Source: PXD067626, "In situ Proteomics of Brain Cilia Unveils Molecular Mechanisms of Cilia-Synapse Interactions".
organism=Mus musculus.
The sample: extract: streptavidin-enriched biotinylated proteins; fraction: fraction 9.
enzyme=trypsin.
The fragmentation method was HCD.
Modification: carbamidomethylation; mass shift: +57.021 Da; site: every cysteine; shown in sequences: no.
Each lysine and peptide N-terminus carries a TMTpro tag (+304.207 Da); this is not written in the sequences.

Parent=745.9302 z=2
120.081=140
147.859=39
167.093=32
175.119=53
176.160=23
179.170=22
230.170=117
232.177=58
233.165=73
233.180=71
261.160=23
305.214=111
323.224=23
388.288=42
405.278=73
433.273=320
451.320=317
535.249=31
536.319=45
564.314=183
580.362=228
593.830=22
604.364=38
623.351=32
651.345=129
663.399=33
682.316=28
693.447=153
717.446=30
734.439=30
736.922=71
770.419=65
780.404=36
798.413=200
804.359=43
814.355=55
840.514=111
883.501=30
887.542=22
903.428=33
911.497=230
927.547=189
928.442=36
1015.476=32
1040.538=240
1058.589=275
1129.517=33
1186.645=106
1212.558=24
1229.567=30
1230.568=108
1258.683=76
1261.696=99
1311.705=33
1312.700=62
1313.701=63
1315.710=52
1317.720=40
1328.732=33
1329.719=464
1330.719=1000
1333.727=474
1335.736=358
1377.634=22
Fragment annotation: [(433.27, "b1"), (451.32, "y1"), (1058.59, "y6"), (1040.54, "b6"), (911.50, "b5"), (580.36, "y2"), (798.41, "b4"), (927.55, "y5"), (564.31, "b2"), (693.45, "y3"), (120.08, "F immonium"), (651.35, "b3"), (305.21, "tag ion"), (840.51, "y4"), (405.28, "a1"), (233.17, "int(FL-28)"), (736.92, "precursor-18^2+"), (770.42, "a4"), (536.32, "a2"), (780.40, "b4-18"), (623.35, "a3"), (883.50, "a5"), (261.16, "int(FL)")]
Match: QMSFLEK - confident
Chemical formula: C55[13C]14H113N11[15N]4O18S; Calculated monoisotopic mass: 1489.8460 Da; Bond coverage: 6 of 6; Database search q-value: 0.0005; From protein: Ribosome quality control complex subunit TCF25 (Tcf25, Q8R3L2); Species: Mus musculus; Neutral mass: 1489.846 Da; Stretches of unproven order: none